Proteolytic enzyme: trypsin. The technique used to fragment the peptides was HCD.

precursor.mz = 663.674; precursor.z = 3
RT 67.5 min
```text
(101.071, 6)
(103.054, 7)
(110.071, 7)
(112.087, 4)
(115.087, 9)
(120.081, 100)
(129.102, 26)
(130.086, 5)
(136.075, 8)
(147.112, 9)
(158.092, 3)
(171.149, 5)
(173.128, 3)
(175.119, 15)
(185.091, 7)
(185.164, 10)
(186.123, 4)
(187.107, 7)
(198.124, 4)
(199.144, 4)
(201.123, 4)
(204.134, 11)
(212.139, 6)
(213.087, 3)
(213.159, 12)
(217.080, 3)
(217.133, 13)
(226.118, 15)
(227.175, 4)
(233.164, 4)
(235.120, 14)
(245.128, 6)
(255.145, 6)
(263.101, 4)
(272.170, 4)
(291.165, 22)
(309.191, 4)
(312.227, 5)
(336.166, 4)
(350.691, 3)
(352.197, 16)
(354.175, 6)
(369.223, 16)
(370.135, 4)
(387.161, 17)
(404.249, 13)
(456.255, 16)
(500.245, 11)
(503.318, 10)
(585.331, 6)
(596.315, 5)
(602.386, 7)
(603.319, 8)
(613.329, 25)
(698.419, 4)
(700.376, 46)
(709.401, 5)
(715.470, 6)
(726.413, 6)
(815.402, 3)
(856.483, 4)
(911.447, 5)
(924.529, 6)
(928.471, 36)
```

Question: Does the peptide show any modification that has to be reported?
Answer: Modifications to report: none.

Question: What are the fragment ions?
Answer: 112.09 = immonium R-NH3, 120.08 = immonium F, 158.09 = y1-NH3, 173.13 = int LS-CO, 175.12 = y1, 185.09 = int SP, 201.12 = int LS, 213.09 = int DP, 217.13 = int PF-CO, 227.18 = int LL, 245.13 = int PF, 255.15 = y2-NH3, 263.10 = int FD, 272.17 = y2, 350.69 = y6^2+, 352.20 = y3-NH3, 369.22 = y3, 370.14 = b3-NH3, 387.16 = b3, 456.26 = y4, 500.25 = b4, 585.33 = a5, 603.32 = y5, 613.33 = b5, 698.42 = a6, 700.38 = y6, 726.41 = b6, 815.40 = y7, 911.45 = b8-NH3, 928.47 = b8

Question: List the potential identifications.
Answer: RDDLLLSDVFDPFSPPR
Probability: 99%
Apparently also in the isolation window: SKPHTIFLPQQTDADFILVVLSGK, 4+, precursor 664.37. Ions: 147.11 = y1, 204.13 = y2, 291.17 = y3, 404.25 = y4, 503.32 = y5, 602.39 = y6, 715.47 = y7, 924.53 = b8